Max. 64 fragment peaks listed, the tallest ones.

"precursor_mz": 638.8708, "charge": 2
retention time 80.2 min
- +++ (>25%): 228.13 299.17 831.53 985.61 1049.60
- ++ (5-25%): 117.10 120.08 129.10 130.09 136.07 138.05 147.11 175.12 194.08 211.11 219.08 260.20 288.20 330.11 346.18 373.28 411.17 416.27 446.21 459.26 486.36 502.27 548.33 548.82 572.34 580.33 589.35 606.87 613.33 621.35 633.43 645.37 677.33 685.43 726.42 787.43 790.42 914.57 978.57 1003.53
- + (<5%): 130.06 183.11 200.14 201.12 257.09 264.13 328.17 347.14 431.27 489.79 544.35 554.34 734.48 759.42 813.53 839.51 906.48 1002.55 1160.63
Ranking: {"VQAM[Oxidation]PTFLLLK": "low, 50%", "VQAM[Oxidation]PTFILIK": "low, 50%"}
The I/L forms fit the peaks equally well.
Fragment ions for the leading candidate: 120.08 F immonium; 129.10 y1-H2O; 130.09 y1-NH3; 147.11 y1; 200.14 a2; 211.11 b2-NH3; 219.08 int AM[Oxidation]; 228.13 b2; 260.20 y2; 299.17 b3; 328.17 int PTF-H2O; 346.18 int PTF; 347.14 int QAM[Oxidation]; 373.28 y3; 416.27 y7²⁺; 446.21 b4; 459.26 int PTFL; 486.36 y4; 489.79 y8²⁺; 572.34 int PTFLL; 580.33 y10-H2O²⁺; 606.87 parent-CH4SO²⁺; 633.43 y5; 685.43 int PTFLLL; 734.48 y6; 813.53 y7-H2O; 831.53 y7; 914.57 y8-CH4SO; 978.57 y8; 985.61 y9-CH4SO; 1049.60 y9

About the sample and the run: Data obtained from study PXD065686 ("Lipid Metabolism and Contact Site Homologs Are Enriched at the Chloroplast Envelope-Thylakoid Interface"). Sample organism: Lathyrus oleraceus. Sample details: material: chloroplast membrane fraction; extract: sucrose gradient membrane fraction, in-gel tryptic digest. For digestion, trypsin was used. Acquired on Orbitrap Eclipse.